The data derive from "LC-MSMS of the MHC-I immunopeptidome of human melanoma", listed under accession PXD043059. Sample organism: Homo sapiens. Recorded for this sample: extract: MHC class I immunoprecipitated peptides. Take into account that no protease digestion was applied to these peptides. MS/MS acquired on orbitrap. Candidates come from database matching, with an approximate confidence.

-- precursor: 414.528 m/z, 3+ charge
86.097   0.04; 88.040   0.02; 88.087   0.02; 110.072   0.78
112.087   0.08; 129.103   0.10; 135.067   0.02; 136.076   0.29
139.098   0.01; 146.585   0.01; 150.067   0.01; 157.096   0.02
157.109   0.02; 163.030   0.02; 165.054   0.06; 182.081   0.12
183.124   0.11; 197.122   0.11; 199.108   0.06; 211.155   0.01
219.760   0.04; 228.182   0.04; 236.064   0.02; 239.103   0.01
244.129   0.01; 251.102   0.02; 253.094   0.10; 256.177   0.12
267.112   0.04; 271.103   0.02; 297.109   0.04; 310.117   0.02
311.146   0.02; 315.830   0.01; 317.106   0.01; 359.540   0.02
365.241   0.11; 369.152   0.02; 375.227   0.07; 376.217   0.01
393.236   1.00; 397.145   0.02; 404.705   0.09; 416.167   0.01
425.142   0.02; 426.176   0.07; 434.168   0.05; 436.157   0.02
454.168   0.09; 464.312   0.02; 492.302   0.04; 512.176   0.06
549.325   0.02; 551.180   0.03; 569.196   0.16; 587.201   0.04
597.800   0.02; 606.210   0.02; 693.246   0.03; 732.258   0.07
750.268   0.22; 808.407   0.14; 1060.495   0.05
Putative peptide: RVHVGSGDHDY (99%)
Modified residues: none
Chemical formula: C52H76N18O18
Theoretical neutral mass: 1240.5585 Da
Matched intensity: 77%
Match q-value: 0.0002
Protein: Peroxisome proliferator-activated receptor gamma coactivator-related protein 1 (PPRC1, Q5VV67)
Measured neutral mass: 1240.562 Da
Assignments: 393.236 b3, 110.072 imm(H), 136.076 imm(Y), 750.268 y7, 808.407 b8, 182.081 y1, 256.177 b2, 365.241 a3, 197.122 b3^2, 253.094 DH internal, 129.103 VG-CO internal, 404.705 b8^2, 112.087 imm(R-NH3), 375.227 b3-H2O, 732.258 y7-H2O, 434.168 y3, 1060.495 b10, 492.302 b4, 228.182 a2, 297.109 y2, 693.246 y6, 397.145 SGDH internal, 425.142 GDHD internal, 157.096 VG internal, 606.210 y5, 549.325 b5, 464.312 a4, 310.117 GDH internal, 88.040 imm(D), 416.167 y8-H2O^2, 244.129 VGS internal